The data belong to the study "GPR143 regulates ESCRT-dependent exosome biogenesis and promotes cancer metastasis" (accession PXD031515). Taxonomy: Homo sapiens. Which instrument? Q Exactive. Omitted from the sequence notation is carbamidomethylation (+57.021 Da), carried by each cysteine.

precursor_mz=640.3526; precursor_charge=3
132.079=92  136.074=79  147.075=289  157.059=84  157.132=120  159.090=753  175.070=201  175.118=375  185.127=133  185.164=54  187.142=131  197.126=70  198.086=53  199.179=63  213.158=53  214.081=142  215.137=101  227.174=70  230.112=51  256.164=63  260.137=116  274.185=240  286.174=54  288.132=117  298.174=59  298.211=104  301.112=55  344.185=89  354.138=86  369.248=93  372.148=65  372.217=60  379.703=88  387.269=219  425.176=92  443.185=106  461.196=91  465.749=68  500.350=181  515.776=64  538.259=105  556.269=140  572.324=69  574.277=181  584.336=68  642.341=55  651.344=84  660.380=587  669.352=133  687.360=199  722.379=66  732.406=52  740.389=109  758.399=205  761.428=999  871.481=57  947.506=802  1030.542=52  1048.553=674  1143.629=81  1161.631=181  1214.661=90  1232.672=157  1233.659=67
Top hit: SSGSAALLALTWTCLLVR (very strong, 99%)
Modified residues: only the fixed ones
Monoisotopic mass: 1918.0346 Da
Share of listed intensity explained: 88%
Protein: Stalled ribosome sensor GCN1 (GCN1, Q92616)
Position in protein: 108-125
Order not fixed by the main ion series: G3-A6
Fragment ions:
a2 147.08
b2-H2O 157.06
internal AL-CO 157.13
immonium W 159.09
b2 175.07
y1 175.12
internal AL 185.13
internal LV-CO 185.16
internal LT-CO 187.14
internal LT-H2O 197.13
internal LL-CO 199.18
internal LV 213.16
b3-H2O 214.08
internal LT 215.14
internal LL 227.17
internal SAA 230.11
internal AAL 256.16
internal TW-CO 260.14
y2 274.19
internal ALT 286.17
internal TW 288.13
internal ALL 298.21
b4-H2O 301.11
internal AALL 369.25
b5-H2O 372.15
y3 387.27
b6-H2O 443.19
b6 461.20
y4 500.35
y8-H2O++ 515.78
b7-H2O 556.27
b7 574.28
y5 660.38
b8-H2O 669.35
b8 687.36
b9-H2O 740.39
b9 758.40
y6 761.43
b10 871.48
y7 947.51
y8-H2O 1030.54
y8 1048.55
y9-H2O 1143.63
y9 1161.63
y10-H2O 1214.66
y10 1232.67
y10 isotope 1233.66